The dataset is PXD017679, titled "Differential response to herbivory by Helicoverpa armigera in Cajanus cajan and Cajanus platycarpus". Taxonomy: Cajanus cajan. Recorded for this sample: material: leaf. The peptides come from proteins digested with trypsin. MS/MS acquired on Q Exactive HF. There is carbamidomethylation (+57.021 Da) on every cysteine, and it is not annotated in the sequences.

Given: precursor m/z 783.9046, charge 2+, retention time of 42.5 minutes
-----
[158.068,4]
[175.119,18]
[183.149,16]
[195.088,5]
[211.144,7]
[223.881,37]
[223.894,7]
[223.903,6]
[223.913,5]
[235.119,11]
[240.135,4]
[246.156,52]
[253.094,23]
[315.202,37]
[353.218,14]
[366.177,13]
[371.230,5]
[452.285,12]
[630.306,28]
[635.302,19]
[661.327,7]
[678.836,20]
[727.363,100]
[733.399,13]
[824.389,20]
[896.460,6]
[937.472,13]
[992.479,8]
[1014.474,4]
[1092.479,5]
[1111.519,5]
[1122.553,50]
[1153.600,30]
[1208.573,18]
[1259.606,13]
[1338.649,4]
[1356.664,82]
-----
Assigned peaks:
- y1 +R, 175.12
- y2 +A, 246.16
- y6, 661.33
- y7 +Y, 824.39
- y8 +I, 937.47
- y10 +GQ, 1122.55
- y11 +H, 1259.61
- y11²⁺, 630.31
- y12 +P, 1356.66
- y12²⁺, 678.84
- y13²⁺ +P, 727.36
- b2 +IP, 211.14
- y12-H2O, 1338.65
- a2, 183.15
- int(HG), 195.09
- int(PH), 235.12
Top candidate: IPPHGQIYSVNDAR - near certain
Elemental formula: C69H107N21O21
Calculated monoisotopic mass: 1565.7950 Da
Taxon: Cajanus cajan
Observed mass: 1565.795 Da